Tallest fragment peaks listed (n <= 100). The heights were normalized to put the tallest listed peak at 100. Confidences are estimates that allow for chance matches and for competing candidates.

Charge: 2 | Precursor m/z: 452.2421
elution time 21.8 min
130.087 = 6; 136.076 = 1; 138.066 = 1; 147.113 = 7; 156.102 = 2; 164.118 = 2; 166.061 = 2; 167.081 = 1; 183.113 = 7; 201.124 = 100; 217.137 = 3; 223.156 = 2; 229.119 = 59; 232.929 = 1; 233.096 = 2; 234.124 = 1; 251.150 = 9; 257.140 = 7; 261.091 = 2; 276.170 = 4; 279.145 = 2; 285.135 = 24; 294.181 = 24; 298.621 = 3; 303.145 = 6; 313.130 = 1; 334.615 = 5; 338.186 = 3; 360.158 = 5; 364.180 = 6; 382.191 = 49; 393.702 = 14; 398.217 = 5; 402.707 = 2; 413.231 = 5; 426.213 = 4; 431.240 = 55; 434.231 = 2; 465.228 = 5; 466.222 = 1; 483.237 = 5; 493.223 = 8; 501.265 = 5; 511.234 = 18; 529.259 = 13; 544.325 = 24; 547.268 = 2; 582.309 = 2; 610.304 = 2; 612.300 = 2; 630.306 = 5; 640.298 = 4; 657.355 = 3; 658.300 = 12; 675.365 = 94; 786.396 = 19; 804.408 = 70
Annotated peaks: y1 +K at 147.113, y2 +F at 294.181, y3 +H at 431.240, y4 +I at 544.325, y5 +M at 675.365, y5(2+) at 338.186, y6 +E at 804.408, y6(2+) at 402.707, b2 +VE at 229.119, b3 +M at 360.158, b5 +IH at 610.304, y1-NH3 at 130.087, y2-H2O at 276.170, y3-H2O at 413.231, y6-H2O at 786.396, y6-H2O(2+) at 393.702, a2 at 201.124, a5 at 582.309, int. IH-CO at 223.156, int. EM-CO at 233.096, int. IH at 251.150, int. HF-CO at 257.140, int. EM at 261.091, int. HF at 285.135, int. MIH at 382.191, int. IHF at 398.217, int. EMIH at 511.234, int. MIHF at 529.259
Assignment: VEMIHFK, 99%
Calculated mass: 902.4684 Da | Precursor mass error: +1.4 ppm | Share of listed intensity explained: 86% | Bond coverage: 6 of 6 | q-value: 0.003 | Organism: Homo sapiens | Observed mass: 902.470 Da | Cleavage: one end was not made by the enzyme | Stretches of unproven order: none

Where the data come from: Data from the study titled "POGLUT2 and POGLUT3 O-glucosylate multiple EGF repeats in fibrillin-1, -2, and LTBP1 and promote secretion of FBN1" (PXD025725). Organism: Homo sapiens. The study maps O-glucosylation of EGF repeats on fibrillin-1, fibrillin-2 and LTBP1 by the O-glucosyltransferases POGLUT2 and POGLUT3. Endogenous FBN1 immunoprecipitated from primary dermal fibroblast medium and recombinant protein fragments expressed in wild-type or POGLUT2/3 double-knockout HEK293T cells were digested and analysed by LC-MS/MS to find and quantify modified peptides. Sample details: strain: HEK293T; material: recombinant protein purified from conditioned medium; genotype: wild type; protein: FBN2 N-terminal fragment. Digestion protease: trypsin. Setup: Q Exactive, HCD.